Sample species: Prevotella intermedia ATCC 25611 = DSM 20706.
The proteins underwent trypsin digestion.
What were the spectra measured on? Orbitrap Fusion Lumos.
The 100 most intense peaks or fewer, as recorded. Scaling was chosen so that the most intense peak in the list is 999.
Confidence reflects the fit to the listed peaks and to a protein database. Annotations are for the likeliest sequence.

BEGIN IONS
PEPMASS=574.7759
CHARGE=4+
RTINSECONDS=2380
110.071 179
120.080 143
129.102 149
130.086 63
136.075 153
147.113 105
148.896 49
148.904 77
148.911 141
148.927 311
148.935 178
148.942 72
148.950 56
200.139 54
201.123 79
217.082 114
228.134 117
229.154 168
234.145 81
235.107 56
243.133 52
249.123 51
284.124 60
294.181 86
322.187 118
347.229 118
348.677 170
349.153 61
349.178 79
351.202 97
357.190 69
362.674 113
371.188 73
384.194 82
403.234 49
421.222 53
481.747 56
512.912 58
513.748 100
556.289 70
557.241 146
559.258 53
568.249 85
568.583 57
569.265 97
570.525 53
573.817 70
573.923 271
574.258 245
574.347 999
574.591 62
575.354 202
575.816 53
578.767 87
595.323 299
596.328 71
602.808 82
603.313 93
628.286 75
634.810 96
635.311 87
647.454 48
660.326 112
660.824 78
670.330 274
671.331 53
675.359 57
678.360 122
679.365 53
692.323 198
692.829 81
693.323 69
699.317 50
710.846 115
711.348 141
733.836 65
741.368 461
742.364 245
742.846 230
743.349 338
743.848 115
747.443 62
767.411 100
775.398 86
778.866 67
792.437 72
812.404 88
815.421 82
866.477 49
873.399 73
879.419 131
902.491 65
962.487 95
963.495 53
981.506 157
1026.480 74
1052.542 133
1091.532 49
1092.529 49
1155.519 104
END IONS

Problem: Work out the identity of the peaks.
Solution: 110.071 imm H, 120.080 imm F, 129.102 y(1)-H2O, 130.086 y(1)-NH3, 136.075 imm Y, 147.113 y(1), 294.181 y(2), 322.187 b(3), 349.153 internal-YAN, 351.202 y(3), 362.674 b(7)-NH3++, 371.188 b(7)++, 481.747 y(8)-CH4SO++, 513.748 y(8)++, 556.289 b(5), 569.265 y(9)-H2O++, 570.525 parent-NH3++++, 595.323 y(5), 596.328 y(5) 13C, 602.808 y(10)-CH4SO++, 603.313 y(10)-CH4SO++ 13C, 634.810 y(10)++, 635.311 y(10)++ 13C, 660.326 y(11)-CH4SO++, 660.824 y(11)-CH4SO++ 13C, 670.330 b(6), 671.331 b(6) 13C, 678.360 y(6)-CH4SO, 679.365 y(6)-CH4SO 13C, 692.323 y(11)++, 692.829 y(11)++ 13C, 710.846 y(12)-CH4SO++, 711.348 y(12)-CH4SO++ 13C, 733.836 y(12)-H2O++, 741.368 b(7), 742.364 b(7) 13C, 742.846 y(12)++, 743.349 y(12)++ 13C, 743.848 y(12)++ 13C2, 812.404 b(8), 815.421 y(7)-CH4SO, 879.419 y(7), 962.487 y(8)-CH4SO, 963.495 y(8)-CH4SO 13C, 1026.480 y(8), 1091.532 y(9)-CH4SO, 1092.529 y(9)-CH4SO 13C, 1155.519 y(9)

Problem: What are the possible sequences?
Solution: LAHYANAATDIEFHM[Oxidation]PFGFK
Probability correct: 99%

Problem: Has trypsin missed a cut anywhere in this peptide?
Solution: The peptide contains none.

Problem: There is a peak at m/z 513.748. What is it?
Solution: m/z 513.748 = y(8)++; the last 8 residues (FHMPFGFK), charge 2+.

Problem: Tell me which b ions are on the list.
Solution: b3, b5, b6, b7 and b8.

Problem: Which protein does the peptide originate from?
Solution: Glycine--tRNA ligase (glyQS, A0A2G8IB27), residues 311 to 330.